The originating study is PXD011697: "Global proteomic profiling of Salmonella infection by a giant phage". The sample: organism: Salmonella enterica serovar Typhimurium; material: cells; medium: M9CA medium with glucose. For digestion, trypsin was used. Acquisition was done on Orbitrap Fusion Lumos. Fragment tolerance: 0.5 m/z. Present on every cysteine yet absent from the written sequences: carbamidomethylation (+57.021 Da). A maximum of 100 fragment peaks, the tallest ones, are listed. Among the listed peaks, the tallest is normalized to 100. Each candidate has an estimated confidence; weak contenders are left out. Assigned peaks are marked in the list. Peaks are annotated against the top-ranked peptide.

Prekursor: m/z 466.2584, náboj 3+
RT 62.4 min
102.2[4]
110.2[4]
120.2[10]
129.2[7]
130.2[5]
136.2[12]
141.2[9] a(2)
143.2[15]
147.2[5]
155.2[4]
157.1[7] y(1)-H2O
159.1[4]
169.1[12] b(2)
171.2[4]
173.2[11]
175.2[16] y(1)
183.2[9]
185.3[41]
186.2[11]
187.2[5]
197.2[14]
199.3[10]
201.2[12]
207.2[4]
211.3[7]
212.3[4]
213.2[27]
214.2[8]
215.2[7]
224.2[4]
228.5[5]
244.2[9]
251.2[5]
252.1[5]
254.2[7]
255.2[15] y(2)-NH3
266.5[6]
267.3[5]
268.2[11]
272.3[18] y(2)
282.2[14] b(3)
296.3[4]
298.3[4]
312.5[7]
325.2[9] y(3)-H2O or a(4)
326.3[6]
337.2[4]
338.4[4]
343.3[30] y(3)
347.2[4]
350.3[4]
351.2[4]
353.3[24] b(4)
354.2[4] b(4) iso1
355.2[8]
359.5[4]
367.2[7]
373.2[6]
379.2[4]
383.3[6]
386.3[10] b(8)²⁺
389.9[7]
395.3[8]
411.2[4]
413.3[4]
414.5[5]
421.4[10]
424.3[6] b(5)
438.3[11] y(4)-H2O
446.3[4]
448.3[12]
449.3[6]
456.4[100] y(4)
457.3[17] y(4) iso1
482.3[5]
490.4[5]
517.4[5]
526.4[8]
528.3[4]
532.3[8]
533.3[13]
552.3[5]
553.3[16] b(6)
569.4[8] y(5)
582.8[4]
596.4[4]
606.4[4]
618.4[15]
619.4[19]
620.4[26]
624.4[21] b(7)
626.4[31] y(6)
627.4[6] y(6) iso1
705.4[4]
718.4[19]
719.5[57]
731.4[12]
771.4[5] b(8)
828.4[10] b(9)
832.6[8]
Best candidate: APLAAEAM[Oxidation]GIIAPR
Estimated confidence: confident
Molecular formula: C61H105N17O18S
Precursor error: -0.8 ppm
Matched intensity: 38%
Bond coverage: 12 of 13
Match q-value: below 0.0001
Stretches of unproven order: A1-P2